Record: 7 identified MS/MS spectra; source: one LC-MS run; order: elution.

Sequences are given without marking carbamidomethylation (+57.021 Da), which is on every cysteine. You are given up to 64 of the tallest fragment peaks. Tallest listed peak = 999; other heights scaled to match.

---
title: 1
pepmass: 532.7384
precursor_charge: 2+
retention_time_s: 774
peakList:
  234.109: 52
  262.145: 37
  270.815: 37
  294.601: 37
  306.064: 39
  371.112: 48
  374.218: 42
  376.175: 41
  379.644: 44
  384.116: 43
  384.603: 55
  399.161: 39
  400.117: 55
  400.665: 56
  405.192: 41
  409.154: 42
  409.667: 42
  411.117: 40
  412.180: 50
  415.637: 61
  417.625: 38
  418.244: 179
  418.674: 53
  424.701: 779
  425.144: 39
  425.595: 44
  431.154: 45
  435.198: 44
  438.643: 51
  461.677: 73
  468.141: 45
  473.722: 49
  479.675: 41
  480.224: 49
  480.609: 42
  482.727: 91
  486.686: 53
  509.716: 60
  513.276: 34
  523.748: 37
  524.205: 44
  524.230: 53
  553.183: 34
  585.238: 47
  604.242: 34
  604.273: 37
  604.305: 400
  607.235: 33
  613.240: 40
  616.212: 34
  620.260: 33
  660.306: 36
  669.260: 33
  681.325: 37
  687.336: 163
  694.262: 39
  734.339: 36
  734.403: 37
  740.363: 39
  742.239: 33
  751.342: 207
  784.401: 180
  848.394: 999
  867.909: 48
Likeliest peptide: SEPM[Oxidation]ADATAR
Estimated confidence: 90%
Theoretical neutral mass: 1063.4604 Da | Precursor mass error: +1.7 ppm | Explained intensity: 52% | Neutral mass: 1063.462 Da
Assigned peaks: 418.244 [y4], 604.305 [y6], 751.342 [y7], 376.175 [y7(2+)], 848.394 [y8], 424.701 [y8(2+)], 784.401 [y8-CH4SO], 524.230 [precursor-NH3(2+)]

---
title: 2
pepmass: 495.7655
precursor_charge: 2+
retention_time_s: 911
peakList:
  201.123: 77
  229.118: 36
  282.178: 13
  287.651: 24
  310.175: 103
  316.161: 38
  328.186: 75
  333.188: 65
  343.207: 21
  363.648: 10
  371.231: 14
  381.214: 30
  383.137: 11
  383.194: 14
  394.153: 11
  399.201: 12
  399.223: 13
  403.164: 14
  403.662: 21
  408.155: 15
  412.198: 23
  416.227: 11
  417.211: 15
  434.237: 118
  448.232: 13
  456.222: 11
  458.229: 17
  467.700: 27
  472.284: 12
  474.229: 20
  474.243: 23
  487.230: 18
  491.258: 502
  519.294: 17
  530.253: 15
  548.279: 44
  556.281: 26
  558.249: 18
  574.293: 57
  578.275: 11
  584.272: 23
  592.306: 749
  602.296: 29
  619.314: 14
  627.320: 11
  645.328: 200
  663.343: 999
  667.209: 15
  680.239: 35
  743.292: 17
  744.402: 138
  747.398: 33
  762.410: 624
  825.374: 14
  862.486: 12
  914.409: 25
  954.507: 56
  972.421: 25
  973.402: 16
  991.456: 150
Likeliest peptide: EVVATGTGTR
Estimated confidence: 99%
Theoretical neutral mass: 989.5142 Da | Precursor mass error: +2.3 ppm | Explained intensity: 81% | Neutral mass: 989.516 Da
Assigned peaks: 333.188 [y3], 434.237 [y4], 491.258 [y5], 592.306 [y6], 663.343 [y7], 762.410 [y8], 229.118 [b2], 328.186 [b3], 399.223 [b4], 316.161 [y3-NH3], 416.227 [y4-H2O], 417.211 [y4-NH3], 474.229 [y5-NH3], 574.293 [y6-H2O], 287.651 [y6-H2O(2+)], 645.328 [y7-H2O], 744.402 [y8-H2O], 310.175 [b3-H2O], 381.214 [b4-H2O], 201.123 [a2], 371.231 [a4]

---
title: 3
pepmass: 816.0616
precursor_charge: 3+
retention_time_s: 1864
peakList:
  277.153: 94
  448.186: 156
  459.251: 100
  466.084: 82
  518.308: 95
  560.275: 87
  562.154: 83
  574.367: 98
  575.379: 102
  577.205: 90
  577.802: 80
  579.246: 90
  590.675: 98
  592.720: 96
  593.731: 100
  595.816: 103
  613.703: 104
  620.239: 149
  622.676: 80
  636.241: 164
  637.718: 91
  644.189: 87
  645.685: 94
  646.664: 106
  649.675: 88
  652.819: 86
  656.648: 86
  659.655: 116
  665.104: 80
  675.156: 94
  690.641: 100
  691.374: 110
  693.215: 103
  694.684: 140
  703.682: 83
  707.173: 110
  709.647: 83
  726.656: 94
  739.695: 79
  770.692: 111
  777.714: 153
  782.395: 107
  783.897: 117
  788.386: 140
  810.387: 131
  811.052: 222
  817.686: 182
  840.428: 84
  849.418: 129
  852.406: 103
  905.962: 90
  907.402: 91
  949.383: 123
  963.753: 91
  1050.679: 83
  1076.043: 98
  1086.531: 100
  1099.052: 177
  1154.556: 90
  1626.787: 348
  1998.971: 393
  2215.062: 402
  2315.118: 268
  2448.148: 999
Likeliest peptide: MTNTGMLAGEHDPQEM[Oxidation]IASLKR
Estimated confidence: 90%
Theoretical neutral mass: 2445.1451 Da | Precursor mass error: +7.3 ppm | Explained intensity: 19% | Neutral mass: 2445.163 Da
Assigned peaks: 574.367 [y5], 1626.787 [y14], 849.418 [y15(2+)], 905.962 [y16(2+)], 1998.971 [y18], 2315.118 [y21], 448.186 [b4], 810.387 [precursor-NH3(3+)]

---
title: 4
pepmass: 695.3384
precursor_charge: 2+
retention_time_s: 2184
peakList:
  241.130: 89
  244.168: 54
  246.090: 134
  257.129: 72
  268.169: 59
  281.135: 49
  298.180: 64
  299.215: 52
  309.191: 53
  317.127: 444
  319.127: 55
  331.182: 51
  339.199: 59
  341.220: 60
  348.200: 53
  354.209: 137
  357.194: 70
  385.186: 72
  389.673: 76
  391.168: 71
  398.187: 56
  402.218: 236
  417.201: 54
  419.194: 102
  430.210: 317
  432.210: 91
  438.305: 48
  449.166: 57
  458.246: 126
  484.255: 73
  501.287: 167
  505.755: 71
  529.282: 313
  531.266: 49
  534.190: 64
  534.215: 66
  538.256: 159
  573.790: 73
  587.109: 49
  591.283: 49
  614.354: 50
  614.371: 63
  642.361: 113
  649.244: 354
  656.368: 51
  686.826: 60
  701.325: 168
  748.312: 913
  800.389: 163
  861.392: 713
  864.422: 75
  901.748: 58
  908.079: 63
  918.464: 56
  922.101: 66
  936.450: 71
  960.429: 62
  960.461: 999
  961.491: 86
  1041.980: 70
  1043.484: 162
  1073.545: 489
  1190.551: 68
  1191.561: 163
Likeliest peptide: AGGMIVLVDDEDR
Estimated confidence: 99%
Theoretical neutral mass: 1388.6606 Da | Precursor mass error: +1.2 ppm | Explained intensity: 60% | Neutral mass: 1388.662 Da
Assigned peaks: 419.194 [y3], 534.215 [y4], 649.244 [y5], 748.312 [y6], 861.392 [y7], 960.461 [y8], 1073.545 [y9], 317.127 [b4], 430.210 [b5], 529.282 [b6], 642.361 [b7], 402.218 [a5], 501.287 [a6], 614.371 [a7], 686.826 [precursor-NH3(2+)], 246.090 [int(GGM)]

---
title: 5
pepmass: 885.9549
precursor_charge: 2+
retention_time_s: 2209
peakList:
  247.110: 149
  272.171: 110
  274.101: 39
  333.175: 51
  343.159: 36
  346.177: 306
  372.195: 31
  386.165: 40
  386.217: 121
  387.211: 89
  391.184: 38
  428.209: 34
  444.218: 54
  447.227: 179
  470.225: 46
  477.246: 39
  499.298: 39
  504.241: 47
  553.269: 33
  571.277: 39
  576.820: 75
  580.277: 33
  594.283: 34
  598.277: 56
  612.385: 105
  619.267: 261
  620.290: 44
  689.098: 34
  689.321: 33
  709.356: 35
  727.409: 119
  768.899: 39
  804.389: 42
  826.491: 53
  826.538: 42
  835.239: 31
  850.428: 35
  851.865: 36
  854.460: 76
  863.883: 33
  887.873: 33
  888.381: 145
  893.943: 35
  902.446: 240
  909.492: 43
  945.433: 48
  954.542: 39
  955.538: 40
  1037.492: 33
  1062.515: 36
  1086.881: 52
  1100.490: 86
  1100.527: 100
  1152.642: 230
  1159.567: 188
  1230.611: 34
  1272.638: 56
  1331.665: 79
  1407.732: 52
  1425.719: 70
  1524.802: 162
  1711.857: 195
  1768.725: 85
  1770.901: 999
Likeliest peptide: M[Oxidation]VVTGDPTQVDLLNPR
Estimated confidence: 99%
Theoretical neutral mass: 1769.8982 Da | Precursor mass error: -1.7 ppm | Explained intensity: 57% | Neutral mass: 1769.895 Da
Assigned peaks: 272.171 [y2], 386.217 [y3], 499.298 [y4], 612.385 [y5], 727.409 [y6], 826.491 [y7], 954.542 [y8], 1152.642 [y10], 576.820 [y10(2+)], 1425.719 [y13], 1524.802 [y14], 247.110 [b2], 346.177 [b3], 447.227 [b4], 504.241 [b5], 619.267 [b6], 945.433 [b9], 1272.638 [b12], 1407.732 [y13-H2O], 1770.901 [precursor], 274.101 [int(TGD)], 343.159 [int(QVD)], 955.538 [y8 iso1]

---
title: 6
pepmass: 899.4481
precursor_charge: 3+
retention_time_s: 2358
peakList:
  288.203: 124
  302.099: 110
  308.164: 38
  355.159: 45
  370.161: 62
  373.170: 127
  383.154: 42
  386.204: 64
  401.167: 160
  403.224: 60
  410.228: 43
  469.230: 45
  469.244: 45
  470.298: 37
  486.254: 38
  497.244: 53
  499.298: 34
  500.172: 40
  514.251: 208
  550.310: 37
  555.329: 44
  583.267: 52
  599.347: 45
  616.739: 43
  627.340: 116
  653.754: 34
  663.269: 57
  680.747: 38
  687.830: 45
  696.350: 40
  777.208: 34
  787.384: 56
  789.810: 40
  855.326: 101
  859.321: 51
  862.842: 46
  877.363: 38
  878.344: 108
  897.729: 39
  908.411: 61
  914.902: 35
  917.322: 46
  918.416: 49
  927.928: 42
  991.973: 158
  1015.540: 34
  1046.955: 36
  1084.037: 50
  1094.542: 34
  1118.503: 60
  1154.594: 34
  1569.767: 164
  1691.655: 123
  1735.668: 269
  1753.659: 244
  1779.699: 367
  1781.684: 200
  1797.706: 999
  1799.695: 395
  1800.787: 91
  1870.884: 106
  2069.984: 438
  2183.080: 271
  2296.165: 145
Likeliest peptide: EGDVILSIDGQPVNDEGGGAFAIGTHK
Estimated confidence: 90%
Theoretical neutral mass: 2695.3089 Da | Precursor mass error: +5.0 ppm | Explained intensity: 30% | Neutral mass: 2695.322 Da
Assigned peaks: 555.329 [y5], 1015.540 [y11], 1569.767 [y16], 991.973 [y20(2+)], 2069.984 [y21], 2183.080 [y22], 2296.165 [y23], 302.099 [b3], 401.167 [b4], 514.251 [b5], 627.340 [b6], 383.154 [b4-H2O], 696.350 [b7-H2O], 373.170 [a4], 486.254 [a5]

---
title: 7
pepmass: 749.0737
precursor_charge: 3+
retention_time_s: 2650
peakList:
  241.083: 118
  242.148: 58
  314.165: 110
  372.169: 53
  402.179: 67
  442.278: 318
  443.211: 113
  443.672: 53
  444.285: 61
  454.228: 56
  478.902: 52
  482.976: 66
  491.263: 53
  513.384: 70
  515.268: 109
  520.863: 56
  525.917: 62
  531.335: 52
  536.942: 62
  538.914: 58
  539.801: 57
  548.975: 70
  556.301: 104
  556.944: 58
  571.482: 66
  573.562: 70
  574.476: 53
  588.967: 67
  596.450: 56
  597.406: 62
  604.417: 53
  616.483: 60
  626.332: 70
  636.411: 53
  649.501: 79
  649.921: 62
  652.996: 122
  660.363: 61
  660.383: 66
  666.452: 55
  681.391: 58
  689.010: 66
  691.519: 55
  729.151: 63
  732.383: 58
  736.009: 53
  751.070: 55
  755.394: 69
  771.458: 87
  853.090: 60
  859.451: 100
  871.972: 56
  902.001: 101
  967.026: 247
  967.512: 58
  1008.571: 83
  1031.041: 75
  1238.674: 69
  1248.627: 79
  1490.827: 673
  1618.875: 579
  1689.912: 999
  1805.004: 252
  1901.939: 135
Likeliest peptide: ALEEIAGAPGVVMHTIVDPGLR
Estimated confidence: 90%
Theoretical neutral mass: 2244.1936 Da | Precursor mass error: +2.5 ppm | Explained intensity: 44% | Neutral mass: 2244.199 Da
Assigned peaks: 442.278 [y4], 1490.827 [y14], 1618.875 [y16], 1689.912 [y17], 902.001 [y18(2+)], 1031.041 [y20(2+)], 443.211 [b4], 556.301 [b5], 755.394 [b8], 660.363 [y12-NH3(2+)], 242.148 [int(IAG)]

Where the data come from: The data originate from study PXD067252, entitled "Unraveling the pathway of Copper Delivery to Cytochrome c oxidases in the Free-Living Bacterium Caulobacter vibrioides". The sample was taken from Caulobacter vibrioides NA1000. The sample: strain: NA1000; material: whole cells. Enzyme used for proteolysis: trypsin. The instrument in this experiment was timsTOF Pro.